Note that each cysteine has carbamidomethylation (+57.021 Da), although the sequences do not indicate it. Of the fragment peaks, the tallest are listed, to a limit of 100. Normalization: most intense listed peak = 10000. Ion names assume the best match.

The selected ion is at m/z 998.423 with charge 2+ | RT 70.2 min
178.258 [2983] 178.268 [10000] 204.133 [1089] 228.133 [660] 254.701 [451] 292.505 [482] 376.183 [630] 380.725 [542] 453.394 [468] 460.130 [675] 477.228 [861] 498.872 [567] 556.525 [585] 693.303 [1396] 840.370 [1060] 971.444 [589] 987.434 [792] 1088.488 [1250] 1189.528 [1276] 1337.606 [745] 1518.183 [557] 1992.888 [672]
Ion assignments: {"204.13": "y2", "228.13": "b2", "376.18": "y4", "460.13": "NDDD internal", "477.23": "y5", "693.30": "y7", "840.37": "y8", "987.43": "y9", "1088.49": "y10", "1189.53": "y11"}
Possible sequences:
1. INDDDSFTTFFSETGN[+0.9840]GK | confident, 98%
Monoisotopic mass: 1994.8381 Da
Intensity explained: 34%
Backbone bonds with an ion: 9 of 17
From protein: Tubulin alpha chain (TUBA8, A0A096NUK1)

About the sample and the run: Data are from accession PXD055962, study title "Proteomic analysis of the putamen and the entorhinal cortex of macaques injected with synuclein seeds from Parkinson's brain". Sample conditions: organism: Papio (baboon). The enzyme used for digestion was trypsin. The fragmentation method was HCD, and the measurements were made on Orbitrap Fusion Lumos.